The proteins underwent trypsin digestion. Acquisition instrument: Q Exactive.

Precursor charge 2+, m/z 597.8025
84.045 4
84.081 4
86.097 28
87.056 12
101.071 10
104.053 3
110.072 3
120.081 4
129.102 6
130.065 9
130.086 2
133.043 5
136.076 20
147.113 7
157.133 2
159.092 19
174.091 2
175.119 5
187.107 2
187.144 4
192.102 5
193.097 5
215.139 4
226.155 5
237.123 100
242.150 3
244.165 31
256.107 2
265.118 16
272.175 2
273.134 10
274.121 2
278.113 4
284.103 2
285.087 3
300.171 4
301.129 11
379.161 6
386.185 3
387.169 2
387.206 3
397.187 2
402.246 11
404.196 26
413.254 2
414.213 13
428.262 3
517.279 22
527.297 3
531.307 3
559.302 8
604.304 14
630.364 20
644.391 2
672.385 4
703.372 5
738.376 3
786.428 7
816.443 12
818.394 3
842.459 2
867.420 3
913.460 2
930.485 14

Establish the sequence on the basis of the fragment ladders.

Precursor record: m/z 597.8025 | charge 2+ | neutral mass 1193.590 Da.

In the y series, reading runs from the C-terminus and begins at water plus a proton (19.018):
y1 147.113: +128.095 = K
y2 244.165: +97.052 = P
y3 404.196: +160.031 = C(+57.02)
y4 517.279: +113.083 = L/I
y5 630.364: +113.085 = L/I
y6 816.443: +186.079 = W
y7 930.485: +114.042 = N
Subtracting the last y ion from MH+: 264.11 = a gap, perhaps T + Y

Here is the b series, read from the N-terminus and starting from a proton (1.007):
b2 265.118: +264.111 = a gap, perhaps T + Y
b3 379.161: +114.043 = N

Sequence with mass gaps: <gap 264.111>NWLLC(cam)PK. Any L could be I.

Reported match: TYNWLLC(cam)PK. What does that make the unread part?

TY weighs 264.111, for the gap of 264.111.
Total: 1193.590 Da calculated, 1193.590 Da from the precursor.

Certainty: 0.99
Peaks accounted for: 84.081 [K-NH3 immonium]; 86.097 [L/I immonium]; 87.056 [N immonium]; 129.102 [y(1)-H2O]; 130.086 [y(1)-NH3]; 133.043 [C(cam) immonium]; 136.076 [Y immonium]; 147.113 [y(1)]; 159.092 [W immonium]; 226.155 [y(2)-H2O]; 237.123 [a(2)]; 244.165 [y(2)]; 265.118 [b(2)]; 272.175 [int(WL-CO)]; 273.134 [int(NW-CO)]; 274.121 [int(LC(cam))]; 278.113 [int(YN)]; 300.171 [int(WL)]; 301.129 [int(NW)]; 379.161 [b(3)]; 386.185 [y(3)-H2O]; 387.169 [y(3)-NH3]; 387.206 [int(LLC(cam))]; 404.196 [y(3)]; 413.254 [int(WLL)]; 414.213 [int(NWL)]; 517.279 [y(4)]; 527.297 [int(NWLL)]; 630.364 [y(5)]; 816.443 [y(6)]; 913.460 [y(7)-NH3]; 930.485 [y(7)]